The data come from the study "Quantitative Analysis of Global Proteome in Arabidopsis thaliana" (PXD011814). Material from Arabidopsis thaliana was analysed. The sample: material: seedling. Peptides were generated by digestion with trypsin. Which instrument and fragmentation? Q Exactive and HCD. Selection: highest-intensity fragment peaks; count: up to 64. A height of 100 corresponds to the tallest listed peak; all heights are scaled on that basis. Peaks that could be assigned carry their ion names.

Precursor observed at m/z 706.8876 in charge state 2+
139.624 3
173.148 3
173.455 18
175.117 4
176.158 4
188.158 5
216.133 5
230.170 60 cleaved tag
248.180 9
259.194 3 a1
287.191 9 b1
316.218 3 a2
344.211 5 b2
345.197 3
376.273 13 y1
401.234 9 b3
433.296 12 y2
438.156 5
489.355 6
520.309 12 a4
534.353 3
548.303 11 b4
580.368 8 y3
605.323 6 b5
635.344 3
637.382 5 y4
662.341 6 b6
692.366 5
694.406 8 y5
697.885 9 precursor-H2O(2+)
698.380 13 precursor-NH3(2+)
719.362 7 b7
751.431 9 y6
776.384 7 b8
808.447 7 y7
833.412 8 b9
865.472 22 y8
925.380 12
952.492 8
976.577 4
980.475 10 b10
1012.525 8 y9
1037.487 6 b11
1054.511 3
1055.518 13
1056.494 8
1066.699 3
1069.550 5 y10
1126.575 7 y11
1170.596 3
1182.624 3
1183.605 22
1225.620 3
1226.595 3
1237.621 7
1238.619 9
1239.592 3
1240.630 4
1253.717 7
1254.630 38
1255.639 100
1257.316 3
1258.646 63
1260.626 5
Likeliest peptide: [+229.1629]-GGGFGGGGGFGK[+229.1629]
P(correct): 0.99
Other possibilities: none
Cleavages seen: 11 of 11; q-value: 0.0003; Taxon: Arabidopsis thaliana; Observed mass: 1411.761 Da